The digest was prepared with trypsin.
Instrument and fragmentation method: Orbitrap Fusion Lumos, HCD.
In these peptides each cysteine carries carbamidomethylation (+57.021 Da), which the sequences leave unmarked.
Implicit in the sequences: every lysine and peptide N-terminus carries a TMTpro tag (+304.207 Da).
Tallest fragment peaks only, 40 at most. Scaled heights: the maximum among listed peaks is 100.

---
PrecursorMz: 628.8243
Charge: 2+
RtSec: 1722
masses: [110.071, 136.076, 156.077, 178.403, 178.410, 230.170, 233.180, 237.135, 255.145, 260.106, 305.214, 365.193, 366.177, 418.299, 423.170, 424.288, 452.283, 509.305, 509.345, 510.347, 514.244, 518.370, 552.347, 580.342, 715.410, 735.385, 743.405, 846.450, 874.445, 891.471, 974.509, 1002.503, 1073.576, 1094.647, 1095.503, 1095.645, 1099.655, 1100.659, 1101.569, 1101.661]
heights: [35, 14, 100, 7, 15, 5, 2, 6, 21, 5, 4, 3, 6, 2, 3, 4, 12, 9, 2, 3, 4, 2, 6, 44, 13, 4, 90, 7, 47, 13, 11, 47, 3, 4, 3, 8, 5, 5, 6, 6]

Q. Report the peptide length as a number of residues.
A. 8 residues.

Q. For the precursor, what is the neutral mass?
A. It is 1255.634 Da, since (m/z − 1.00728) × 2 gives that value.

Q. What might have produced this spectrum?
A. FGAYMQVH
Estimated probability: 0.99
Next best: none in contention

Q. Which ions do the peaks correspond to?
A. {"y1": 156.077, "y2": 255.145, "y4": 514.244, "b1": 452.283, "b2": 509.305, "b3": 580.342, "b4": 743.405, "b5": 874.445, "b6": 1002.503, "b7": 1101.569, "y2-H2O": 237.135, "y3-H2O": 365.193, "y3-NH3": 366.177, "a1": 424.288, "a3": 552.347, "a4": 715.410, "a5": 846.450, "a6": 974.509, "a7": 1073.576, "int(MQ)": 260.106, "int(YMQ)": 423.170, "imm. H": 110.071, "imm. Y": 136.076, "cleaved tag": 305.214}

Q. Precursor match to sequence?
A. The expected m/z is 628.8245, making the error -0.3 ppm.

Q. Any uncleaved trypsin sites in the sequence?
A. No missed sites.

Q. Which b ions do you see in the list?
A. b1, b2, b3, b4, b5, b6 and b7.

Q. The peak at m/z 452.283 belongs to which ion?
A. m/z 452.283, ion b1, the first residue (F), charge 1+.